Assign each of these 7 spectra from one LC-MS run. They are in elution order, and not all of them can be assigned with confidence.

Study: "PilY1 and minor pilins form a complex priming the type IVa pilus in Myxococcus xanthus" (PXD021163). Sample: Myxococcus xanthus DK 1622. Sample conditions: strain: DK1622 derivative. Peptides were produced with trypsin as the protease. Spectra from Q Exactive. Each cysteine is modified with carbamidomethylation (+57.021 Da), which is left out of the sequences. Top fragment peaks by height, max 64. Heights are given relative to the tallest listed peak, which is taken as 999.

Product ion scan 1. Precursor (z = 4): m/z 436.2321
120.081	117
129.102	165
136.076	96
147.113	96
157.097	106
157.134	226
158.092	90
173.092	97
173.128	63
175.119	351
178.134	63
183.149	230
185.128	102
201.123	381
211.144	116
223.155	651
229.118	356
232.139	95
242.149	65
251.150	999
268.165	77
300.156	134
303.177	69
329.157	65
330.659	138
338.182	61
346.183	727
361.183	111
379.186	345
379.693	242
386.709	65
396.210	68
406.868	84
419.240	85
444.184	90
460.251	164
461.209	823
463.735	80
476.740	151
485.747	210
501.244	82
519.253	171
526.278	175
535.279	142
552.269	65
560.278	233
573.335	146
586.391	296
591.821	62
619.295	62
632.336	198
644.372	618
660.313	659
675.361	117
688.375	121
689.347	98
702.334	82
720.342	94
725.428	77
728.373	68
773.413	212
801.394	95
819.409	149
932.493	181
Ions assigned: {"175.12": "y1 +R", "346.18": "y3 +GN", "461.21": "y4 +D", "560.28": "y5 +V", "251.15": "b2 +HL", "419.24": "b4 +PA", "485.75": "b10++", "535.28": "b11++ +V", "591.82": "b12++ +L", "158.09": "y1-NH3", "329.16": "y3-NH3", "444.18": "y4-NH3", "689.35": "y14-NH3++", "476.74": "b10-H2O++", "526.28": "b11-H2O++", "223.16": "a2", "338.18": "internal-HTV"}
Suggested sequence: HLPAGQGAHTVLVDGNR - secure
Modified residues: none; Share of listed intensity explained: 40%; Bond coverage: 8 of 16; Taxon: Myxococcus xanthus; Measured neutral mass: 1740.899 Da

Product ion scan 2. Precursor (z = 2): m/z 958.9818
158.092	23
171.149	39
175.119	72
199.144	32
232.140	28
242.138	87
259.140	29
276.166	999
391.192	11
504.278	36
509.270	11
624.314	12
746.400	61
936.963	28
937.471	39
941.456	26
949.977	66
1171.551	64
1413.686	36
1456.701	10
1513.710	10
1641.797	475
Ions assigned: {"175.12": "y1 +R", "276.17": "y2 +T", "391.19": "y3 +D", "504.28": "y4 +L", "746.40": "y6 +LE", "509.27": "y8++ +RD", "624.31": "y10++ +TE", "199.14": "b2 +VV", "1171.55": "b11", "1413.69": "b13 +LE", "1641.80": "b15 +LD", "158.09": "y1-NH3", "259.14": "y2-NH3", "1456.70": "y12-NH3", "1513.71": "y13-NH3", "171.15": "a2", "949.98": "precursor-H2O++"}
Suggested sequence: VVSTGPETERDLELDTR - secure
Modified residues: none; Share of listed intensity explained: 91%; Bond coverage: 8 of 16; Taxon: Myxococcus xanthus; Measured neutral mass: 1915.949 Da

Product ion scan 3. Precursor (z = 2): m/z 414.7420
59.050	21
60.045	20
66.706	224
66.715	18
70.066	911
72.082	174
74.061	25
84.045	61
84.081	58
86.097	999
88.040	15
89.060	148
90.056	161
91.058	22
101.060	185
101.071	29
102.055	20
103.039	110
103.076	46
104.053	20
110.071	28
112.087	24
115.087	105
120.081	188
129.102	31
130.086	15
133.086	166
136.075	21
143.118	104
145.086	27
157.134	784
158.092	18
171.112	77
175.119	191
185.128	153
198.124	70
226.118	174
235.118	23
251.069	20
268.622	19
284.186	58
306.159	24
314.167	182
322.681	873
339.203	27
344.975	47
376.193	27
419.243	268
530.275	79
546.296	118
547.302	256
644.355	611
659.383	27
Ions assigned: {"175.12": "y1 +R", "306.16": "y2 +M", "419.24": "y3 +L", "547.30": "y4 +Q", "644.36": "y5 +P", "322.68": "y5++", "185.13": "b2 +AL", "158.09": "y1-NH3", "530.28": "y4-NH3", "314.17": "y5-NH3++", "157.13": "a2", "198.12": "internal-PQ-CO", "226.12": "internal-PQ", "339.20": "internal-LPQ", "70.07": "imm. P", "84.05": "imm. Q-NH3", "86.10": "imm. L/I", "101.07": "imm. Q", "104.05": "imm. M", "112.09": "imm. R-NH3"}
Suggested sequence: ALPQLMR - secure
Modified residues: none; Share of listed intensity explained: 71%; Bond coverage: 5 of 6; Taxon: Myxococcus xanthus; Measured neutral mass: 827.469 Da

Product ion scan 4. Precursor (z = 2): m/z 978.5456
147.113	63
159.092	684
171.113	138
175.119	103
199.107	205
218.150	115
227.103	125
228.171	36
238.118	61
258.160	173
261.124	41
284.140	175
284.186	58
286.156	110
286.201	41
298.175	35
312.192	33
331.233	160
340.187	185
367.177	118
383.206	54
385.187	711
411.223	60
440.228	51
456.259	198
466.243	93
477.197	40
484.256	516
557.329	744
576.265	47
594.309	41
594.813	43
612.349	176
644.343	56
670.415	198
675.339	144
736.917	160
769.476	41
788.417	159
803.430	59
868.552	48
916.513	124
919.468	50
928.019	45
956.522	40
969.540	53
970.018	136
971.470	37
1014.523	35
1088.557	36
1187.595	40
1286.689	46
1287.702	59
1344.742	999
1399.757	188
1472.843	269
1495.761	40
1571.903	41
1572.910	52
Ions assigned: {"147.11": "y1 +K", "218.15": "y2 +A", "331.23": "y3 +L", "557.33": "y5 +PE", "670.42": "y6 +L", "769.48": "y7 +V", "868.55": "y8 +V", "1344.74": "y12", "1472.84": "y13 +K", "736.92": "y13++", "1571.90": "y14 +V", "928.02": "y16++ +PW", "199.11": "b2 +TP", "385.19": "b3 +W", "484.26": "b4 +V", "612.35": "b5 +K", "1088.56": "b9", "1187.60": "b10 +V", "594.31": "b10++", "1286.69": "b11 +V", "1399.76": "b12 +L", "367.18": "b3-H2O", "466.24": "b4-H2O", "171.11": "a2", "456.26": "a4", "969.54": "precursor-H2O++", "970.02": "precursor-NH3++", "227.10": "internal-PE", "228.17": "internal-VK", "258.16": "internal-WV-CO", "261.12": "internal-PY", "284.14": "internal-PW", "286.16": "internal-WV", "340.19": "internal-LPE", "383.21": "internal-PWV", "411.22": "internal-PELA", "477.20": "internal-PYTD", "576.27": "internal-PYTDV", "675.34": "internal-PYTDVV", "159.09": "imm. W", "594.81": "b10++ 13C", "1287.70": "b11 13C", "1572.91": "y14 13C"}
Suggested sequence: TPWVKPYTDVVLPELAK - secure
Modified residues: none; Share of listed intensity explained: 89%; Bond coverage: 12 of 16; Taxon: Myxococcus xanthus; Measured neutral mass: 1955.077 Da

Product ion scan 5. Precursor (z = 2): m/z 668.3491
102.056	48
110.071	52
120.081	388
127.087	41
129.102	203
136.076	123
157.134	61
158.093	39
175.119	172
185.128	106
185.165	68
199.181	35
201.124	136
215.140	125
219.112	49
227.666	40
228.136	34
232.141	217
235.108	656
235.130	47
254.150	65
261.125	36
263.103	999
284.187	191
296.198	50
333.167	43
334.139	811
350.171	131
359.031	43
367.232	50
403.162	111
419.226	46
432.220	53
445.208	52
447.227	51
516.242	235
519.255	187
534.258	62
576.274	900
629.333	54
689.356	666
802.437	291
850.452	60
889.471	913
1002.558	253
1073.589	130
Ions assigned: {"175.12": "y1 +R", "232.14": "y2 +G", "432.22": "y4 +AE", "519.26": "y5 +S", "576.27": "y6 +G", "689.36": "y7 +L", "802.44": "y8 +L", "889.47": "y9 +S", "1002.56": "y10 +L", "1073.59": "y11 +A", "263.10": "b2 +DF", "334.14": "b3 +A", "447.23": "b4 +L", "534.26": "b5 +S", "158.09": "y1-NH3", "516.24": "b5-H2O", "629.33": "b6-H2O", "235.11": "a2", "419.23": "a4", "157.13": "internal-AL-CO", "185.13": "internal-AL", "201.12": "internal-LS", "219.11": "internal-FA", "102.06": "imm. E", "120.08": "imm. F"}
Suggested sequence: DFALSLLGSAEGR - secure
Modified residues: none; Share of listed intensity explained: 82%; Bond coverage: 10 of 12; Taxon: Myxococcus xanthus; Measured neutral mass: 1334.684 Da

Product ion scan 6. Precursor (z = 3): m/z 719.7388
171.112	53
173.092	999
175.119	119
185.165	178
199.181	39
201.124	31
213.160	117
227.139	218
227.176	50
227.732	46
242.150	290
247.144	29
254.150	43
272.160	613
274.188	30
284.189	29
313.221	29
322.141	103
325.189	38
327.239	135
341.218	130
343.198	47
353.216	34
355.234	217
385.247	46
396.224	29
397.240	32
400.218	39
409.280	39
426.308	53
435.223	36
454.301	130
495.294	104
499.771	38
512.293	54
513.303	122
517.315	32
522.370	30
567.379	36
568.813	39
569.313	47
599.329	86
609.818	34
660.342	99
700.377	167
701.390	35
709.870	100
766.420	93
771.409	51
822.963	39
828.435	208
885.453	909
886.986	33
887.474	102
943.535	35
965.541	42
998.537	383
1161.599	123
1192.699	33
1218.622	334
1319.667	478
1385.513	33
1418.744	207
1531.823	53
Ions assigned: {"175.12": "y1 +R", "274.19": "y2 +V", "512.29": "y4 +TH", "599.33": "y5 +S", "700.38": "y6 +T", "771.41": "y7 +A", "828.44": "y8 +G", "885.45": "y9 +G", "998.54": "y10 +L", "499.77": "y10++", "1161.60": "y11 +Y", "1218.62": "y12 +G", "609.82": "y12++", "1319.67": "y13 +T", "660.34": "y13++", "1418.74": "y14 +V", "709.87": "y14++", "1531.82": "y15 +L", "766.42": "y15++", "822.96": "y16++ +I", "886.99": "y18++ +GA", "943.54": "y19++ +L", "173.09": "b2 +TA", "272.16": "b3 +V", "385.25": "b4 +L", "513.30": "b6 +GA", "254.15": "b3-H2O", "495.29": "b6-H2O", "171.11": "internal-AV", "185.17": "internal-VL-CO", "199.18": "internal-IL-CO", "201.12": "internal-VT", "213.16": "internal-VL", "227.18": "internal-IL", "242.15": "internal-LGA", "322.14": "internal-TGY", "341.22": "internal-AVLG", "355.23": "internal-LGAI", "435.22": "internal-TGYL"}
Suggested sequence: TAVLGAILVTGYLGGATSTHVR - secure
Modified residues: none; Share of listed intensity explained: 83%; Bond coverage: 18 of 21; Taxon: Myxococcus xanthus; Measured neutral mass: 2156.195 Da

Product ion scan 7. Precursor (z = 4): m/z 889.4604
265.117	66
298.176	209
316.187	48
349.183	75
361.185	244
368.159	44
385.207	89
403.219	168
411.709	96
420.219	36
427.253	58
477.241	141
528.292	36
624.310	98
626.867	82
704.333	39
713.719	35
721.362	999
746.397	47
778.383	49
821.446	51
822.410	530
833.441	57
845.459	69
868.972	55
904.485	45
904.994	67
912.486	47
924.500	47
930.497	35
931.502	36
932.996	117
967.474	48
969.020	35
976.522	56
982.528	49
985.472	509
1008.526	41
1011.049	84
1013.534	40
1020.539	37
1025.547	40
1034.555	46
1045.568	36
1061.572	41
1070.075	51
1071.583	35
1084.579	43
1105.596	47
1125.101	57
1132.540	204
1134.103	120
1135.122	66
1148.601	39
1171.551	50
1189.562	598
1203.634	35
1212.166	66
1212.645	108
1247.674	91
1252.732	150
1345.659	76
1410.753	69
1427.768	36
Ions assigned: {"349.18": "y3 +SSR", "420.22": "y4 +A", "477.24": "y5 +G", "624.31": "y6 +F", "721.36": "y7 +P", "361.19": "y7++", "822.41": "y8 +T", "411.71": "y8++", "985.47": "y9 +Y", "1132.54": "y10 +F", "1189.56": "y11 +G", "1345.66": "y13 +GV", "316.19": "b3 +TTL", "403.22": "b4 +S", "930.50": "b9", "1148.60": "b11 +FA", "1247.67": "b12 +V", "1034.56": "b19++", "1070.08": "b20++ +A", "713.72": "b20+++", "1105.60": "b21++ +A", "1134.10": "b22++ +G", "704.33": "y7-NH3", "1171.55": "y11-H2O", "298.18": "b3-H2O", "385.21": "b4-H2O", "912.49": "b9-H2O", "969.02": "b18-H2O++", "1025.55": "b19-H2O++", "1061.57": "b20-NH3++", "1125.10": "b22-H2O++", "1203.63": "b24-NH3++", "265.12": "internal-YT", "368.16": "internal-GFY", "528.29": "internal-PPPHV", "931.50": "b9 13C"}
Suggested sequence: TTLSPPPHVFAVYKITDSLAAGVGFYTPFGASSR - uncertain; or TTLSPPPHVFAVYKLTDSLAAGVGFYTPFGASSR - uncertain
The sequence fits with Ile and with Leu.
Measured neutral mass: 3553.812 Da